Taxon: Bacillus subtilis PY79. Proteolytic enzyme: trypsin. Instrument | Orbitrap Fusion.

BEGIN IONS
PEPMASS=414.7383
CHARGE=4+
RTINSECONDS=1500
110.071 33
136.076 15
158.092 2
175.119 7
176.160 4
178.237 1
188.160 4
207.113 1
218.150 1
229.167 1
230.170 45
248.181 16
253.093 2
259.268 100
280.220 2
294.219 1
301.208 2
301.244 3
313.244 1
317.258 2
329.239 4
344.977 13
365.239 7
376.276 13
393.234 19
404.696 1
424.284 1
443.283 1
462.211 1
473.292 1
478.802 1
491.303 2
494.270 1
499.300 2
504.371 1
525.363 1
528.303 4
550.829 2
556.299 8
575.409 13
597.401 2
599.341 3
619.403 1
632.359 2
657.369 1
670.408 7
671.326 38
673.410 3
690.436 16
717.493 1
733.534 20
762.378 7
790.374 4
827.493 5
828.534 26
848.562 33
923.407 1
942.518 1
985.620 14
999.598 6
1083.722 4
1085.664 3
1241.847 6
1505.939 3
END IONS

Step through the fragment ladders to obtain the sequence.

Charge 4+ and m/z 414.7383 put the neutral mass of the precursor at 1654.924 Da.

y series (read from the C-terminus; start 19.018, water plus a proton):
y1 376.276: +357.258 = K(+229.16)
y2 733.534: +357.258 = K(+229.16)
y3 848.562: +115.028 = D
y4 985.620: +137.058 = H
Between the last y ion and the whole peptide (MH+): 670.31 = an open gap

From a start of one proton (1.007), the b ions read from the N-terminal end:
b1 393.234: +392.227 = Y with the terminal +229.16
b2 556.299: +163.065 = Y
b3 671.326: +115.027 = D
b5 923.407: +252.081 = a gap consistent with D + H
MH+ - H2O - last b ion: 714.51 = a gap consistent with K(+229.16) + K(+229.16)

Peptide matched to the spectrum: [+229.1629]-YYDHDK[+229.1629]K[+229.1629], computed mass 1654.929 Da.

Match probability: 0.99
Fragment matches: 230.170 tag ion; 671.326 b3; 110.071 imm(H); 848.562 y3; 733.534 y2; 393.234 b1; 136.076 imm(Y); 985.620 y4; 376.276 y1; 556.299 b2; 365.239 a1; 790.374 b4-H2O; 528.303 a2; 632.359 y6++; 550.829 y5++; 923.407 b5; 404.696 b4++; 462.211 b5++